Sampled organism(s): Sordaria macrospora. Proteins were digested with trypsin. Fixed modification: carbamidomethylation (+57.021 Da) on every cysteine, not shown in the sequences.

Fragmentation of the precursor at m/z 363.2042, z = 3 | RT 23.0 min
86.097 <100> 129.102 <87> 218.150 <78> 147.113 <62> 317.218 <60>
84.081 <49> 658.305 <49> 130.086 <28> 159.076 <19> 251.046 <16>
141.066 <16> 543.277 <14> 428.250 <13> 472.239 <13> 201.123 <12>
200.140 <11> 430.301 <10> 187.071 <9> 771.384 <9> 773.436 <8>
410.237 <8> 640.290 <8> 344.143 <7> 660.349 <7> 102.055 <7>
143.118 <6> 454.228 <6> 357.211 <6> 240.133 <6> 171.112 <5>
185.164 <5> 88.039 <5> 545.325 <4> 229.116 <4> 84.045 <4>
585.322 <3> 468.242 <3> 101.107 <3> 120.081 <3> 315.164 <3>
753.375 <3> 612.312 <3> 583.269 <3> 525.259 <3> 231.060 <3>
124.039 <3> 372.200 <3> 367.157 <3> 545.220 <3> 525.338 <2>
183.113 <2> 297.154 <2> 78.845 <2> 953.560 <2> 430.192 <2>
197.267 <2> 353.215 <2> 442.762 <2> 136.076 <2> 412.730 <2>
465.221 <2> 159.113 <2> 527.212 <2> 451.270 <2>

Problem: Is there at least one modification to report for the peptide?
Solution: No.

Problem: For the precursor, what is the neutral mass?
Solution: Computed: 1086.591 Da. Method: (m/z − 1.00728) × 3.

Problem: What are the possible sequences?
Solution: GEKLDDLVAK
Probability: 0.99

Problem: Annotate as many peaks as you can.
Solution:
- immonium E-H2O, 84.05
- immonium K-NH3, 84.08
- immonium L/I, 86.10
- immonium D, 88.04
- immonium K, 101.11
- immonium E, 102.06
- y1-H2O, 129.10
- y1-NH3, 130.09
- internal-VA-CO, 143.12
- y1, 147.11
- a2, 159.08
- y3++, 159.11
- internal-VA, 171.11
- b2, 187.07
- y2-H2O, 200.14
- y2-NH3, 201.12
- y2, 218.15
- internal-LD, 229.12
- internal-DD, 231.06
- b3-H2O, 297.15
- b3, 315.16
- y3, 317.22
- internal-LDD, 344.14
- internal-KLD, 357.21
- b4-H2O, 410.24
- b4, 428.25
- y4, 430.30
- y8-NH3++, 442.76
- y8++, 451.27
- internal-KLDD, 472.24
- b5-H2O, 525.26
- b5, 543.28
- y5, 545.33
- b6-H2O, 640.29
- b6, 658.31
- y6, 660.35
- b7-H2O, 753.38
- b7, 771.38
- y7, 773.44